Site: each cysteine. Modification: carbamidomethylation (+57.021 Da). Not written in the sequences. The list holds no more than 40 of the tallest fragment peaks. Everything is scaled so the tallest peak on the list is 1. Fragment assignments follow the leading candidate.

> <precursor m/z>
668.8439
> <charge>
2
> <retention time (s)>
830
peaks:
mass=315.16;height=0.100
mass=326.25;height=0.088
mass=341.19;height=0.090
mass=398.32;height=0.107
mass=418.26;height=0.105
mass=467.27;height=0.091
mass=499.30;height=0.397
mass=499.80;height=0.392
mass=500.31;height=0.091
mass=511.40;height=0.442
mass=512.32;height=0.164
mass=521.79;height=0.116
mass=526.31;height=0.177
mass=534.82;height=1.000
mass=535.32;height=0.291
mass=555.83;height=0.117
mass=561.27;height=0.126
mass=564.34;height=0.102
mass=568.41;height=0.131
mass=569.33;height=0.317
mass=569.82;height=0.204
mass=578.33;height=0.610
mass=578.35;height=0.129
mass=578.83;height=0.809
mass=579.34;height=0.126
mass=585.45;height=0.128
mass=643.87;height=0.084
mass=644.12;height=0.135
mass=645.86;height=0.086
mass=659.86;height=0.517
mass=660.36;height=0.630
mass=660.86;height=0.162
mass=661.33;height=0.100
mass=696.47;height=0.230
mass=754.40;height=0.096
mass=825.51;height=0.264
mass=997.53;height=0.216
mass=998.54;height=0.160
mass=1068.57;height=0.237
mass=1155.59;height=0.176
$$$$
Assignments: {"534.82": "b10^2", "578.33": "b11^2", "659.86": "precursor-H2O^2", "511.40": "b4", "499.30": "b9^2", "825.51": "b7", "1068.57": "b10", "696.47": "b6", "997.53": "b9", "1155.59": "b11", "998.54": "b9 M+1", "568.41": "b5", "398.32": "b3"}
Putative peptide: RKILGQEGDASY, almost certain, 99%
Precursor error: -3.8 ppm | Intensity explained: 47% | Backbone bonds with an ion: 8 of 11 | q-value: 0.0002 | Protein match: Interleukin enhancer-binding factor 2 (ILF2, Q12905) | Taxon: Homo sapiens | Observed mass: 1335.673 Da | Residues whose order the peaks leave open: R1-I3, G8-D9

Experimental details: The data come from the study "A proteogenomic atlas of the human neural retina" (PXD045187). The specimen is from Homo sapiens. Sample details: material: neural retina; clinical group: healthy (no visual impairment). Digestion enzyme: chymotrypsin. Spectra were acquired on timsTOF Pro 2. Fragments were measured at unit resolution, so match them within 0.5 m/z.